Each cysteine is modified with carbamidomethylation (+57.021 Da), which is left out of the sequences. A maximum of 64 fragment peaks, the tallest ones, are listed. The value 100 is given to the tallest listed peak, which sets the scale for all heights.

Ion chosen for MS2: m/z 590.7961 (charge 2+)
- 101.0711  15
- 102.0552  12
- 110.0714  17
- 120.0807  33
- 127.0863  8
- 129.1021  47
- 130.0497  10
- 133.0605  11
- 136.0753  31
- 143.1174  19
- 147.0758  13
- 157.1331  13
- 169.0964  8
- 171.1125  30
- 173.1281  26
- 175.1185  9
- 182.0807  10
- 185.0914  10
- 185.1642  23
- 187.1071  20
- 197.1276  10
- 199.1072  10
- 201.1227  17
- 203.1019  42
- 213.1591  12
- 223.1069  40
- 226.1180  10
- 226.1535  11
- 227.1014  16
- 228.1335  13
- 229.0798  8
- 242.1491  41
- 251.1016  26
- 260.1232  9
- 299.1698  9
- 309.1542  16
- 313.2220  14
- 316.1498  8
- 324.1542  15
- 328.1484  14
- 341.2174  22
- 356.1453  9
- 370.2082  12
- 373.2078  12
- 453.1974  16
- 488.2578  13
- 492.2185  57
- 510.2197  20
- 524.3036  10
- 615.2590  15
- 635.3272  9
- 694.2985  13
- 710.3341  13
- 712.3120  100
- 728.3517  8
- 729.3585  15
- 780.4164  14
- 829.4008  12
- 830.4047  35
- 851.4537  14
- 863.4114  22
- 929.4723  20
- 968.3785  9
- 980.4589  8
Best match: VAAVQPPEEGPS (99%)
Modifications: none | Elemental formula: C51H81N13O19 | Calculated mass: 1179.5772 Da | Species: Mus musculus | Stretches of unproven order: V1-A2, P7-E9, P11-S12
What each peak is: 203.1019 = y2; 260.1232 = y3; 615.2590 = y6; 712.3120 = y7; 171.1125 = b2; 242.1491 = b3; 341.2174 = b4; 185.0914 = y2-H2O; 694.2985 = y7-H2O; 143.1174 = a2; 313.2220 = a4; 299.1698 = internal AVQ; 324.1542 = internal PPE; 356.1453 = internal PEE; 370.2082 = internal AAVQ; 453.1974 = internal PPEE; 510.2197 = internal PPEEG; 101.0711 = immonium Q; 102.0552 = immonium E

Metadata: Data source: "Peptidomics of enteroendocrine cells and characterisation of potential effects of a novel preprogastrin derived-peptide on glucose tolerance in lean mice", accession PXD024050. The sample was taken from Mus musculus. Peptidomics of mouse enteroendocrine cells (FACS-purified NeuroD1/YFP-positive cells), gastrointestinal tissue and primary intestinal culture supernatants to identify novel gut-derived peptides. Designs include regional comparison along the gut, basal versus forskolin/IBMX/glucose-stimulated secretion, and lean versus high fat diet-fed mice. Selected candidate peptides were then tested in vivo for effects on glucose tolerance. Peptides analyzed as is, no protease digest. Measurements were performed with Q Exactive as the instrument.